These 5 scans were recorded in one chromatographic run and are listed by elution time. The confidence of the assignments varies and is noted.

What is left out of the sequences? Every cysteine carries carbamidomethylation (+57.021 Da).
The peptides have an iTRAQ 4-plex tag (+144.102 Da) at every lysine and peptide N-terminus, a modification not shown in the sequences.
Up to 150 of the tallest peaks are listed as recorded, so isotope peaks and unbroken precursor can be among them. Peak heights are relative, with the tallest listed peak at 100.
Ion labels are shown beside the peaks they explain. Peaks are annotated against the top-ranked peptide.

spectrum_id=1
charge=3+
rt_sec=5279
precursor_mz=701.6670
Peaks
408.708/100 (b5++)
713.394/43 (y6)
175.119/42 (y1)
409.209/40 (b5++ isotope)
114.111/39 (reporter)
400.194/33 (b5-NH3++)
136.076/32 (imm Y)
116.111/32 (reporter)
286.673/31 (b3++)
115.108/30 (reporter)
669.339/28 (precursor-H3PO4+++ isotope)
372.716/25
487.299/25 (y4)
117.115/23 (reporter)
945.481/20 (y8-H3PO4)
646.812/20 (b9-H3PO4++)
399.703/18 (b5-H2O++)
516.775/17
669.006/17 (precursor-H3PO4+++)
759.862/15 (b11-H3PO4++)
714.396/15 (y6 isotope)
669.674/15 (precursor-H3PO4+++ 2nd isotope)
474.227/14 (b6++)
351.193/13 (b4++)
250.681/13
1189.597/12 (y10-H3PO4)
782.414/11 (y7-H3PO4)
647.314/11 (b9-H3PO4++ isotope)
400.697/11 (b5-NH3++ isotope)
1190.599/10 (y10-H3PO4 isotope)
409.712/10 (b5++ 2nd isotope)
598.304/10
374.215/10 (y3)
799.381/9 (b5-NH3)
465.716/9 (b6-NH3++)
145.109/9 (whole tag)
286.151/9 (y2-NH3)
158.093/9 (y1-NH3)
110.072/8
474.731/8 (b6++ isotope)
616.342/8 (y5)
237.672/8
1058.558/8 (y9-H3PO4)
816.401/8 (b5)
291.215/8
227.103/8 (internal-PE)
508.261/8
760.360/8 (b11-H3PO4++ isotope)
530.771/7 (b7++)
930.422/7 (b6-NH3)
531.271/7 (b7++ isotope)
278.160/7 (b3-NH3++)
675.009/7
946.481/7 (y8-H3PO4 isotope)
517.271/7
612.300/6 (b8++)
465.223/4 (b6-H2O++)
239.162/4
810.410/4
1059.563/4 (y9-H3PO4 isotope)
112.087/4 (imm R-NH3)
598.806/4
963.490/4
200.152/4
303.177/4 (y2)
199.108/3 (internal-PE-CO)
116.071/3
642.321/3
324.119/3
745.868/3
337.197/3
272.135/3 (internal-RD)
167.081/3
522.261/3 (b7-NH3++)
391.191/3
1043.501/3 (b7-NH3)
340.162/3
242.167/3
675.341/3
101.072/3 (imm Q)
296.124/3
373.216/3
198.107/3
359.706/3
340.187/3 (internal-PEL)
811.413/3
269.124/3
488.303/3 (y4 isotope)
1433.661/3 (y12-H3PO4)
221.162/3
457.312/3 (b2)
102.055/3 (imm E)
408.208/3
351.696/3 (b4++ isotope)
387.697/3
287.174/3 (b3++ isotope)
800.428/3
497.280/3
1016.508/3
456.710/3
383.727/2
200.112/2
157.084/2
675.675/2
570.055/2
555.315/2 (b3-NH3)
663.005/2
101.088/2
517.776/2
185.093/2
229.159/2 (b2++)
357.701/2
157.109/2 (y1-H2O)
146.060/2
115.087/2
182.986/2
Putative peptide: RRDEDMLYS[Phospho]PELAQR
Estimated confidence: 99%
Lower-ranked matches: none found
Matched intensity: 80%
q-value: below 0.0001
Protein match: WW domain-binding protein 11 (Wbp11, Q923D5)

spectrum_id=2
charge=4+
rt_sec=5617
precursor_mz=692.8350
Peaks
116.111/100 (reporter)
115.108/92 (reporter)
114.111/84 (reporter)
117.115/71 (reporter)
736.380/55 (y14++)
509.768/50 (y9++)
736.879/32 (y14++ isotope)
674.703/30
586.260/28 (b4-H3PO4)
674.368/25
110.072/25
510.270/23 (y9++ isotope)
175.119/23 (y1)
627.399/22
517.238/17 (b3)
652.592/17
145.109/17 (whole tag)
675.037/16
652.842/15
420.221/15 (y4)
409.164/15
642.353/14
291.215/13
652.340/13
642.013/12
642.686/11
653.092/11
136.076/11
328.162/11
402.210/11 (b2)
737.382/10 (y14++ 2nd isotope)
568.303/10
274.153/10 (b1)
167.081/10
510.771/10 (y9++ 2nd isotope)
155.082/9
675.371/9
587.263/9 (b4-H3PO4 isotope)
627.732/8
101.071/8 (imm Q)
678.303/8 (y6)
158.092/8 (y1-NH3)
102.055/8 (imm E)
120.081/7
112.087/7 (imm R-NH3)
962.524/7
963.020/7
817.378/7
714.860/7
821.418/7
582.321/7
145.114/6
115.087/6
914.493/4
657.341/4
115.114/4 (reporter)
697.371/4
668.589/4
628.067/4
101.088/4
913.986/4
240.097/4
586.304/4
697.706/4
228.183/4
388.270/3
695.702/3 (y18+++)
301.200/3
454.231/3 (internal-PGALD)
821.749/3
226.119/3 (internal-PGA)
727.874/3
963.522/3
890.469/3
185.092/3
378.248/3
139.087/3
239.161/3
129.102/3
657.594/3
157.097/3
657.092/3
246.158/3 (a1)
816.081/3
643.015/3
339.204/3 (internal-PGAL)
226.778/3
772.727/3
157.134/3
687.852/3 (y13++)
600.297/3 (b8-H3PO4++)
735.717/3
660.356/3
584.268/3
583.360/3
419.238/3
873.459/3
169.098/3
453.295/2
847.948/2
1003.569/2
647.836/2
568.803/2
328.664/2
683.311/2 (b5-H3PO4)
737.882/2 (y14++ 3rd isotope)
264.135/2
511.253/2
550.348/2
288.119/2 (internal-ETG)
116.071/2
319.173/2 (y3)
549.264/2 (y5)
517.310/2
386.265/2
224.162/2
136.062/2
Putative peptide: EQDS[Phospho]PPM[Oxidation]KPGALDAIREETGSR
Estimated confidence: 99%
Lower-ranked matches: none found
Matched intensity: 59%
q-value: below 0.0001
Protein match: Reticulon-1 (Rtn1, Q8K0T0)

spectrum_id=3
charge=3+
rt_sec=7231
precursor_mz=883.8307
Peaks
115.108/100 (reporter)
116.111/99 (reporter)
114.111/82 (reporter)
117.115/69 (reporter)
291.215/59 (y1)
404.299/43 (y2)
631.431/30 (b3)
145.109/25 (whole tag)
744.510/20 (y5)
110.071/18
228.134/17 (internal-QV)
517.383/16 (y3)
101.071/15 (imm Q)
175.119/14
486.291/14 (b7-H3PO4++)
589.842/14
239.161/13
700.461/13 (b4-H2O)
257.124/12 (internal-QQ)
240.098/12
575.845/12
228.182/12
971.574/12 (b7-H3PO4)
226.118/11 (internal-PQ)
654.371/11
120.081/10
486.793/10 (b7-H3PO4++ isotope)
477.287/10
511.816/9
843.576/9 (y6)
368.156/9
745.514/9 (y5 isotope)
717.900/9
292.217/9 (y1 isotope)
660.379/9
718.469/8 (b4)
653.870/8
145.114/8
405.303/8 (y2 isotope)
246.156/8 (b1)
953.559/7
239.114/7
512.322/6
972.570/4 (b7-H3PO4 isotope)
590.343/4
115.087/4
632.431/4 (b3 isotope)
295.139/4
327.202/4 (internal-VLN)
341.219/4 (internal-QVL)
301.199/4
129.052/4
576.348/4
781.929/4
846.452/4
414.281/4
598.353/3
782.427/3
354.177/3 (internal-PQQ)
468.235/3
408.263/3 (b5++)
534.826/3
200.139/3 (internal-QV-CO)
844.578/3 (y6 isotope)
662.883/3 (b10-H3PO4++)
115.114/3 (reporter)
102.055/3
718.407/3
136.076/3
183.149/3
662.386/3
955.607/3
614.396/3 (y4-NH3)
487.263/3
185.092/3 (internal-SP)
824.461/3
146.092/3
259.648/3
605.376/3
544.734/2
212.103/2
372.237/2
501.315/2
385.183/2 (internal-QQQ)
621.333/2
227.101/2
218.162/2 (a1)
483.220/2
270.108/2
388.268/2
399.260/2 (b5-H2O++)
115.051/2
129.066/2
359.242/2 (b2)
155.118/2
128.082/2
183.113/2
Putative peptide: TLKSPSS[Phospho]PQQQQQVLNILK
Estimated confidence: 75%
Lower-ranked matches: TLKSPS[Phospho]SPQQQQQVLNILK [20%]

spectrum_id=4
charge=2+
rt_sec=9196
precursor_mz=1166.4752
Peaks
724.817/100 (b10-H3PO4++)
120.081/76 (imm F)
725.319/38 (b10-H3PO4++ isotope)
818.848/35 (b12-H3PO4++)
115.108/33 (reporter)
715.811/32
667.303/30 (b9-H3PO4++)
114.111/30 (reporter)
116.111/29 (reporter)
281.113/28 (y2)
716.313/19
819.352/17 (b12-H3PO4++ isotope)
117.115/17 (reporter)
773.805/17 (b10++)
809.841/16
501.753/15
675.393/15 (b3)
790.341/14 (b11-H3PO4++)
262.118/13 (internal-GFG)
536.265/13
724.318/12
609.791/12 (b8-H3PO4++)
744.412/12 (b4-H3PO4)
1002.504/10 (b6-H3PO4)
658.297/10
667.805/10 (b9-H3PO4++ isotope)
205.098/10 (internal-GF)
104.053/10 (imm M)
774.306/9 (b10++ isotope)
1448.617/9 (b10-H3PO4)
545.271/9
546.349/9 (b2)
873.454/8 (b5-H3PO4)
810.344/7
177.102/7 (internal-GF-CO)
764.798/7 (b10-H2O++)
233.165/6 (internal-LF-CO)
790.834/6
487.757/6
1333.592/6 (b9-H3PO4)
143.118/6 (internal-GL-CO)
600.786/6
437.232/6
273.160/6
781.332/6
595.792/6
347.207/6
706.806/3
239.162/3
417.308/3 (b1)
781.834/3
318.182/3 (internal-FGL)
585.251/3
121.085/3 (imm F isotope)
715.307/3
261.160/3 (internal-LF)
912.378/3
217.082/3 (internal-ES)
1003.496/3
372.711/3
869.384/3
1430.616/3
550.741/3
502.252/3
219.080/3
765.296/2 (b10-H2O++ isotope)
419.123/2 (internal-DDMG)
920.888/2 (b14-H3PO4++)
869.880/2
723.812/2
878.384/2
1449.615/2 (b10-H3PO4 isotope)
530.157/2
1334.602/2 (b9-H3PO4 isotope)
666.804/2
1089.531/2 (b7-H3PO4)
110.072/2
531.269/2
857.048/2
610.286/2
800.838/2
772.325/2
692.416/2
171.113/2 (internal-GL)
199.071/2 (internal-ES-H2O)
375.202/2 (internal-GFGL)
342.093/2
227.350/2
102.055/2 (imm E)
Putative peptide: KEES[Phospho]EESEDDMGFGLFD
Estimated confidence: 99%
Lower-ranked matches: none found
Matched intensity: 73%
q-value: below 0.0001
Protein match: Large ribosomal subunit protein P1 (Rplp1, P47955)

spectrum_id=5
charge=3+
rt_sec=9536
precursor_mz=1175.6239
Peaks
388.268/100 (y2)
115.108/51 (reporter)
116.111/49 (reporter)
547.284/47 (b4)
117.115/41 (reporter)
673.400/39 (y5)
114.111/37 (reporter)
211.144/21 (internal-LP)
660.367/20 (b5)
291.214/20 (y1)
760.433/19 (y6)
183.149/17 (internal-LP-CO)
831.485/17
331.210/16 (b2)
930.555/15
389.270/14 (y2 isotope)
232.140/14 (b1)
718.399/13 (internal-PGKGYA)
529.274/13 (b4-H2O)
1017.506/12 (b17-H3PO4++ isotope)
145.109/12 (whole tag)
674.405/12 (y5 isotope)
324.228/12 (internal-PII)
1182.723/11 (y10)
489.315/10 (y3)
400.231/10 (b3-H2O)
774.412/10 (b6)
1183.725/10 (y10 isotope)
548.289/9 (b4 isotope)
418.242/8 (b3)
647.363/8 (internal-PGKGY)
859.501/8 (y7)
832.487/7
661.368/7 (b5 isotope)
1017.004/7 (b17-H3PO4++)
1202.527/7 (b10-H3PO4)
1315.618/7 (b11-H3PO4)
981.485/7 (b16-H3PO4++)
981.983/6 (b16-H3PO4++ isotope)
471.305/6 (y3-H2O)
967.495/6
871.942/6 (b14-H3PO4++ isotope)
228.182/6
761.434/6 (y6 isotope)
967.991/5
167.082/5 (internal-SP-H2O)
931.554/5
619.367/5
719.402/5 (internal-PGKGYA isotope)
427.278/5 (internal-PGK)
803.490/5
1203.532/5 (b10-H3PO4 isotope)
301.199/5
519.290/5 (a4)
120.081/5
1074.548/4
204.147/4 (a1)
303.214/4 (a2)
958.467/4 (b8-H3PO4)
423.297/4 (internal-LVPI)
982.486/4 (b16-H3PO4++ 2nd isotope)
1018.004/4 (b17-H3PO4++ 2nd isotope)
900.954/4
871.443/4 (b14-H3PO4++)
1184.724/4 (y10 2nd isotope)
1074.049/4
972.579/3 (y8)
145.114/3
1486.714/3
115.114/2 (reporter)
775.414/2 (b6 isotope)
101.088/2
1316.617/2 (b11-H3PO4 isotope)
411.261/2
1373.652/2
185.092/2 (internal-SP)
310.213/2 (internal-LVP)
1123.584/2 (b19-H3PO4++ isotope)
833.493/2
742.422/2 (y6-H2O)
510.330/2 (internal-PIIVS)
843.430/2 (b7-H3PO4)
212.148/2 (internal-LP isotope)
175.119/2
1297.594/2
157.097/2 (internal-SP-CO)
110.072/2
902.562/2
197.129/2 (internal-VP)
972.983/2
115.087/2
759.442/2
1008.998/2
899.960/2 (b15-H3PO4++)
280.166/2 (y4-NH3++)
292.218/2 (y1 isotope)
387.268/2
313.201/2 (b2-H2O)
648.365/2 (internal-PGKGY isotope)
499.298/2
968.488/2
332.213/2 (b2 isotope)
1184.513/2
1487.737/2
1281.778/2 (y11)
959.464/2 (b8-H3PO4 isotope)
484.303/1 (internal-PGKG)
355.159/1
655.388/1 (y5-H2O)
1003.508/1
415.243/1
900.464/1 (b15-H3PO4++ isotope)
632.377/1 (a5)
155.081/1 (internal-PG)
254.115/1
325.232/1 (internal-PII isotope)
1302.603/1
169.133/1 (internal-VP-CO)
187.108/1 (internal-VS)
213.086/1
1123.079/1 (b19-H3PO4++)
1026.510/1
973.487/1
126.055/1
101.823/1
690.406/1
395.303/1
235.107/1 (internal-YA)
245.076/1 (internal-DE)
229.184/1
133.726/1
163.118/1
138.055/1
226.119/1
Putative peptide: SVSEINS[Phospho]DDELPGKGYALVPIIVSPSTPK
Estimated confidence: 99%
Lower-ranked matches: none found
Matched intensity: 85%
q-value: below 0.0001
Protein match: TATA element modulatory factor (Tmf1, B9EKI3)

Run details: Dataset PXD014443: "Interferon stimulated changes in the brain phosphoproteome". Origin (species): Mus musculus. Recorded for this sample: material: primary astrocytes; extract: singly phosphorylated peptides; fraction: 2. Protease: trypsin. The mass spectrometer was Q Exactive.